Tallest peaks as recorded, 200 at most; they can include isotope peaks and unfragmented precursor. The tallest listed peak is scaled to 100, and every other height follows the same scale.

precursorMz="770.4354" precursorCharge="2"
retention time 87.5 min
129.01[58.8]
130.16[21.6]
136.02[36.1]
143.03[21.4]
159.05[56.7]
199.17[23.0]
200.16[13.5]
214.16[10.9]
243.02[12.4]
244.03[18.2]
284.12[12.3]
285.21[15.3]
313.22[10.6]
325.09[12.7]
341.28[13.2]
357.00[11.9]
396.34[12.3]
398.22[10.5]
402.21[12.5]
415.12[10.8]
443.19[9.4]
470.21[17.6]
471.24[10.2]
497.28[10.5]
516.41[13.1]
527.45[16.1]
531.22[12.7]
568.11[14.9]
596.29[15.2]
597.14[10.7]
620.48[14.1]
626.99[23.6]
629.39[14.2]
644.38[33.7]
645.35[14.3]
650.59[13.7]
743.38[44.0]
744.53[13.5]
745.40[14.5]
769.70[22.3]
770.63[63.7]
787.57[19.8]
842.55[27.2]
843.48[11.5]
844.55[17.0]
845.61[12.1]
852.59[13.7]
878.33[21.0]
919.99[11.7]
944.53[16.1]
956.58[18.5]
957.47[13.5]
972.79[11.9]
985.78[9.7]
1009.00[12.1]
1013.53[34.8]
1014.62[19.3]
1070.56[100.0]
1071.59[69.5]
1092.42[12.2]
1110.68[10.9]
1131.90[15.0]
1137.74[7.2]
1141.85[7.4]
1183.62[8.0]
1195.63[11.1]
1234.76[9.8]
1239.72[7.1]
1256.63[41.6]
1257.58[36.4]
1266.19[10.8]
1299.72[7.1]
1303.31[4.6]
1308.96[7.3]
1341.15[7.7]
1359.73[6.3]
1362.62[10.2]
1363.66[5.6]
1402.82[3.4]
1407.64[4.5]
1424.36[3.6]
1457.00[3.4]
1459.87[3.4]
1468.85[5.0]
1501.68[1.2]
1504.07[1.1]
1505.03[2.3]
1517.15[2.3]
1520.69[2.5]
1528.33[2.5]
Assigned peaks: 1070.56 is y10; 1071.59 is y10 isotope; 159.05 is immonium W; 743.38 is y6; 1256.63 is y11; 1257.58 is y11 isotope; 1013.53 is y9; 644.38 is y5; 842.55 is y7; 143.03 is a2; 1014.62 is y9 isotope; 956.58 is y8; 470.21 is b4; 645.35 is y5 isotope; 957.47 is y8 isotope; 744.53 is y6 isotope; 531.22 is y4; 402.21 is y3; 284.12 is b3; 843.48 is y7 isotope; 1239.72 is y11-NH3
Shortlist:
1. LGIWGGNVVLENLR [0.99]
PTMs: none
Elemental formula: C70H114N20O19
Calculated monoisotopic mass: 1538.8569 Da
Precursor mass error: -0.4 ppm
Share of listed intensity explained: 41%
Backbone bonds with an ion: 9 of 13
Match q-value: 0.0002
Neutral mass: 1538.856 Da
Residues the ladder does not order: L1-I3, N12-R14

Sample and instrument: The sample was sourced from Xenopus laevis. Sample conditions: material: egg extract; extract: biotinylated H3.3 N-terminal tail peptide pull-down, streptavidin beads. Proteins were cut into peptides with trypsin. Which instrument and fragmentation? Orbitrap Fusion and HCD. Fragment tolerance: 0.5 m/z.